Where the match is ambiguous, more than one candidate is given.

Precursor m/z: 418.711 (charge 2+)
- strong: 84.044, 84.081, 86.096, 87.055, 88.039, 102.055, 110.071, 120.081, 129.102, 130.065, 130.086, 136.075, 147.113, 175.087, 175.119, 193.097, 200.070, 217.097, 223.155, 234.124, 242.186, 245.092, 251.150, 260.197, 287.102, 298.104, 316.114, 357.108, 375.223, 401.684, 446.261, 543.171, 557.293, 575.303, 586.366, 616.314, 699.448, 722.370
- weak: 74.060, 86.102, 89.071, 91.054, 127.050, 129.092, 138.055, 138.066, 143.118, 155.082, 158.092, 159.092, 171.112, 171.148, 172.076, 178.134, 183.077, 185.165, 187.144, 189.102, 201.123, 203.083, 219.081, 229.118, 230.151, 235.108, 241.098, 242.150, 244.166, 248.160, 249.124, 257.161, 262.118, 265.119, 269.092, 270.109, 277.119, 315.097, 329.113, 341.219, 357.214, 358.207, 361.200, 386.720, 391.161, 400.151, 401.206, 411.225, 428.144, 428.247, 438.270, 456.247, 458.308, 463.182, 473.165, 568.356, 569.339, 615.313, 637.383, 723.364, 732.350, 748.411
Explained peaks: 147.11 -> y1 | 260.20 -> y2 | 375.22 -> y3 | 446.26 -> y4 | 575.30 -> y5 | 722.37 -> y6 | 262.12 -> b2 | 391.16 -> b3 | 129.10 -> y1-H2O | 130.09 -> y1-NH3 | 242.19 -> y2-H2O | 357.21 -> y3-H2O | 428.25 -> y4-H2O | 557.29 -> y5-H2O | 245.09 -> b2-NH3 | 87.06 -> a1 | 234.12 -> a2 | 201.12 -> DL-CO internal | 229.12 -> DL internal | 249.12 -> FE-CO internal | 277.12 -> FE internal | 298.10 -> EAD-H2O internal | 316.11 -> EAD internal | 463.18 -> FEAD internal | 84.04 -> E-H2O immonium | 84.08 -> K-NH3 immonium | 86.10 -> L/I immonium | 88.04 -> D immonium | 102.06 -> E immonium | 120.08 -> F immonium
Sequence: NFEADLK (prob. 99%)
Chemical formula: C37H57N9O13
Calculated monoisotopic mass: 835.4076 Da
Matched intensity: 54%
Order not fixed by the main ion series: none

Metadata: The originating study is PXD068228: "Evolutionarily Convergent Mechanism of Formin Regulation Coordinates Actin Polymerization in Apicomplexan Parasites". The sample analysed here came from Toxoplasma gondii ME49. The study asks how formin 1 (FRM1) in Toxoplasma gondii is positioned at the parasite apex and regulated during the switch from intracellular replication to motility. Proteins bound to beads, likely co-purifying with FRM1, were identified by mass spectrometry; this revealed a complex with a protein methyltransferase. Experimental condition: strain: ME49; extract: in-gel tryptic digest. Digest: trypsin. MS instrument: Orbitrap Eclipse.